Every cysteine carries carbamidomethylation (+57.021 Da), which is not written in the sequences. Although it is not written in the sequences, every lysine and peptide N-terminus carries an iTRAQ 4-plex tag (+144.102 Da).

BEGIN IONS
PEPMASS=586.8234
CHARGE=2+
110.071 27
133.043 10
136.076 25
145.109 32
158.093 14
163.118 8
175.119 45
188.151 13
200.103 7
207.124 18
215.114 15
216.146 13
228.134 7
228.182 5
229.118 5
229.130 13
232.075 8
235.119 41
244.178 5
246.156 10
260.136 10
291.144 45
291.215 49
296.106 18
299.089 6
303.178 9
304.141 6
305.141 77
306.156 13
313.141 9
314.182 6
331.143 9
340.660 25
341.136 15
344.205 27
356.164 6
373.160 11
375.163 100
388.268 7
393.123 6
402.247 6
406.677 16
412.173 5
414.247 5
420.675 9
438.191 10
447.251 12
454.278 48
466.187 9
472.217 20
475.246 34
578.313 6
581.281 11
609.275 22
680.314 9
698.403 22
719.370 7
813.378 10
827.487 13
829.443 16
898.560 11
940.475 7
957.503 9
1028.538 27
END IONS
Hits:
* AQMIMYK (prob. 98%)
Modified residues: only the fixed ones | Precursor error: -1.2 ppm | Explained intensity: 29% | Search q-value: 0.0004 | Species: Mus musculus | Measured neutral mass: 1171.632 Da
Fragment annotation: 291.215 y1, 454.278 y2, 698.403 y4, 829.443 y5, 957.503 y6, 216.146 b1, 344.205 b2, 475.246 b3, 719.370 b5, 940.475 y6-17, 188.151 a1, 447.251 a3, 578.313 parent-17^2, 136.076 imm Y, 145.109 whole tag

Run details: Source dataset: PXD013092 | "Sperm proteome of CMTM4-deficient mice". In terms of species, the sample is from Mus musculus. Sample details: material: sperm; itraq mix: Cmtm4 knockout and wild type. For digestion, trypsin was used. Instrument used: Q Exactive.